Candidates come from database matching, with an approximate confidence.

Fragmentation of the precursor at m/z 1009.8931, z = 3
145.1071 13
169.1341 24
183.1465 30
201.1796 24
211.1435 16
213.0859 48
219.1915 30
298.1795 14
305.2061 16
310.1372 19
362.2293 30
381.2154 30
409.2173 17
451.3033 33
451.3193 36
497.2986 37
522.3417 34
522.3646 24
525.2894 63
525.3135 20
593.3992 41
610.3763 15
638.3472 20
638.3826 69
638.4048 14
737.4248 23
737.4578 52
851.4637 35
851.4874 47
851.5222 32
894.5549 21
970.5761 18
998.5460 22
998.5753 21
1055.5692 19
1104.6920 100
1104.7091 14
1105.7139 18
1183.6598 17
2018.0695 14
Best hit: (+304.21)-GYLVNFGQSSGTPDPVPLSTLAAK(+304.21) - secure
Mods: an iTRAQ 8-plex tag on the N-terminus and an iTRAQ 8-plex tag on K24; Chemical formula: C123[13C]14H219N33[15N]2O41; Share of listed intensity explained: 56%; Cleavages seen: 13 of 23; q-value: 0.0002; Observed mass: 3026.657 Da; Order not fixed by the main ion series: S9-V16, P17-L18, S19-L21
Peak labels: 451.3193 = y1 | 522.3646 = y2 | 593.3992 = y3 | 894.5549 = y6 | 1104.6920 = y8 | 362.2293 = b1 | 525.2894 = b2 | 638.3826 = b3 | 737.4578 = b4 | 851.4874 = b5 | 998.5753 = b6 | 1055.5692 = b7 | 1183.6598 = b8 | 497.2986 = a2 | 610.3763 = a3 | 211.1435 = internal PL | 213.0859 = internal PD

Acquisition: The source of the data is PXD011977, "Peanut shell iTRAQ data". Organism: Arachis hypogaea. Sample conditions: run type: fraction series; material: shell; extract: high-pH reversed-phase peptide fraction; itraq channels: mixed treatment conditions. The enzyme used for digestion was trypsin. Acquisition instrument: TripleTOF 5600.